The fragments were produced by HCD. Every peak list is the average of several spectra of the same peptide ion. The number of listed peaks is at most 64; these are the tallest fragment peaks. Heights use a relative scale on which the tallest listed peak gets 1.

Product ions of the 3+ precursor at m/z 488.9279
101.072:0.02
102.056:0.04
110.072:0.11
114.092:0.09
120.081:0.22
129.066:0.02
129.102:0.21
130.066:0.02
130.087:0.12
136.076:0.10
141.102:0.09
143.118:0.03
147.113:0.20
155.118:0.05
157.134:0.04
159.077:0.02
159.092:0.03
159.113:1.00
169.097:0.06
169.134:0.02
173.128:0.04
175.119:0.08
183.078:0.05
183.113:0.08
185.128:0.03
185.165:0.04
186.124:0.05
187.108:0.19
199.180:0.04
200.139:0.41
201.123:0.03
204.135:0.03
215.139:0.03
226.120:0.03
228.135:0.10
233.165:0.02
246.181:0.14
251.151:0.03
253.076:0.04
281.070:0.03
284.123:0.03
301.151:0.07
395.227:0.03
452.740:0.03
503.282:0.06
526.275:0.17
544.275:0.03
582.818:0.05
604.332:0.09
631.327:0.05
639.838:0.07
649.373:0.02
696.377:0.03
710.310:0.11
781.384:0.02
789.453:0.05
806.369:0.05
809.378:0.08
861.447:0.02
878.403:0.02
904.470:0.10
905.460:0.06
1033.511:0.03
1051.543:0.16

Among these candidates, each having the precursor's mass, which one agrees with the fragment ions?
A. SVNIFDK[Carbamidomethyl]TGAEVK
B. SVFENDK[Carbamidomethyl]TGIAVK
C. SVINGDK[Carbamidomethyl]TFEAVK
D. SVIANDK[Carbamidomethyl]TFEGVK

A. In terms of matched b and y ions, the counts are 15 for A, 5 for B, 7 for C and 5 for D.

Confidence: confident
Labelled peaks: 147.113 = y1, 246.181 = y2, 503.282 = y5, 604.332 = y6, 789.453 = y7, 395.227 = y7^2, 904.470 = y8, 452.740 = y8^2, 1051.543 = y9, 526.275 = y9^2, 582.818 = y10^2, 639.838 = y11^2, 187.108 = b2, 301.151 = b3, 861.447 = b7, 129.102 = y1-H2O, 130.087 = y1-NH3, 631.327 = y11-NH3^2, 169.097 = b2-H2O, 284.123 = b3-NH3, 544.275 = b5-NH3, 159.113 = a2, 101.072 = int(GA-CO), 129.066 = int(GA), 159.077 = int(TG), 200.139 = int(NI-CO), 228.135 = int(NI), 102.056 = Imm-E, 120.081 = Imm-F, 905.460 = y8 isotope